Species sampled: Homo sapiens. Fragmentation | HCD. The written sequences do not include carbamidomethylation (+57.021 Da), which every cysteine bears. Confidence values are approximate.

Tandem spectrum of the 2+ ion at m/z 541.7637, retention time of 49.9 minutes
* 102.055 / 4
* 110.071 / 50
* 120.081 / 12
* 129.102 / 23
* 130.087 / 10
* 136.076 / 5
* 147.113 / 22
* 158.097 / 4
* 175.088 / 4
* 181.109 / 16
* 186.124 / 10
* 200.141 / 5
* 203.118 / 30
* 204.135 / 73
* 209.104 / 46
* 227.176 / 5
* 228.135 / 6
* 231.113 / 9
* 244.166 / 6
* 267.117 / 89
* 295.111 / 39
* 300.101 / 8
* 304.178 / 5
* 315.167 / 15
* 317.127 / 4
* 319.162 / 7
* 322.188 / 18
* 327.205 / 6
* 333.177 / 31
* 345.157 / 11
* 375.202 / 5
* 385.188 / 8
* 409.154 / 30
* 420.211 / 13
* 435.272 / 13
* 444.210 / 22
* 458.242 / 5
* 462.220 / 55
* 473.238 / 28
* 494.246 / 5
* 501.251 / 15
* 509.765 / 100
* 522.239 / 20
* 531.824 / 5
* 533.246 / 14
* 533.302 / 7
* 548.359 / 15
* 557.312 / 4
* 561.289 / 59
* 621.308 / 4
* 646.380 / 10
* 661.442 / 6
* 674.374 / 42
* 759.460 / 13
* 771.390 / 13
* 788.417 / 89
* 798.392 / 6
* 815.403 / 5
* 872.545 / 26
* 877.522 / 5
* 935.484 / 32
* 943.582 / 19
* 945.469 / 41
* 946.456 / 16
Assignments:
102.055 → E immonium
120.081 → F immonium
129.102 → y1-H2O
130.087 → y1-NH3
147.113 → y1
186.124 → y2-H2O
200.141 → int. NL-CO
204.135 → y2
228.135 → int. NL
231.113 → b2-CH4SO
267.117 → a2
295.111 → b2
315.167 → y3-H2O
327.205 → int. NLV
333.177 → y3
345.157 → b3-CH4SO
375.202 → int. FNL
409.154 → b3
444.210 → y4-H2O
458.242 → b4-CH4SO
462.220 → y4
494.246 → a4
509.765 → precursor-CH4SO 2+
522.239 → b4
533.246 → precursor-NH3 2+
557.312 → b5-CH4SO
561.289 → y5
621.308 → b5
674.374 → y6
771.390 → y7-NH3
788.417 → y7
935.484 → y8
Top candidate: M[Oxidation]FNLVEEGK (confident, 99%)
Modified residues: oxidation on M1
Explained intensity: 65%
Cleavages seen: 8 of 8
Measured neutral mass: 1081.513 Da
Residues the ladder does not order: none